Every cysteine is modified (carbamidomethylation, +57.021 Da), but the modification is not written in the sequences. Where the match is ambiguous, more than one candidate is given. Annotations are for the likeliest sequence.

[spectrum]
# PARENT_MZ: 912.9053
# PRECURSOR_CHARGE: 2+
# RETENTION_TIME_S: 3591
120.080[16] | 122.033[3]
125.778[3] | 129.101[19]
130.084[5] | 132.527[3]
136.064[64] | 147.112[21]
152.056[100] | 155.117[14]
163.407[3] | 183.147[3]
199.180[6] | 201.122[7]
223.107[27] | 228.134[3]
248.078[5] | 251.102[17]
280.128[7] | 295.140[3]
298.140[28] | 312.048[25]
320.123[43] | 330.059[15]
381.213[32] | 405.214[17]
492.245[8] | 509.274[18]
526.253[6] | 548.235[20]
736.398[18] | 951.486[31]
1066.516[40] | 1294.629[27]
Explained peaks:
y_1 +K 147.112
y_3 +SF 381.213
y_4 +Q 509.274
y_6 +NL 736.398
y_8 +SQ 951.486
y_9 +D 1066.516
y_11 +DL 1294.629
b_2 +SY 251.102
y_1-18 129.101
y_1-17 130.084
y_4-17 492.245
b_3-98 320.123
b_5-98 548.235
a_2 223.107
internal NL 228.134
imm(F) 120.080
Call: SYS[Phospho]LDLDSQNLQSFK
Confidence in the match: 0.95
PTMs: phosphorylation on S3 | Molecular formula: C76H118N19O31P | Monoisotopic mass: 1823.7979 Da | Mass error: -1.0 ppm | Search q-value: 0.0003 | Protein: Synaptotagmin-like protein 5 (Sytl5, Q80T23) | Precursor neutral mass: 1823.796 Da

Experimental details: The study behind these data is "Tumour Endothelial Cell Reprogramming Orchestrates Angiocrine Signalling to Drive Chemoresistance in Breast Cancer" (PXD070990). Sample source (organism): Mus musculus. Sample details: strain: MMTV-PyMT tumour-derived cancer cells; material: cultured tumour epithelial cells; time: 2 days; extract: phosphopeptides (TiO2 enrichment). The proteins had been digested by trypsin. Mass spectrometer: Q Exactive.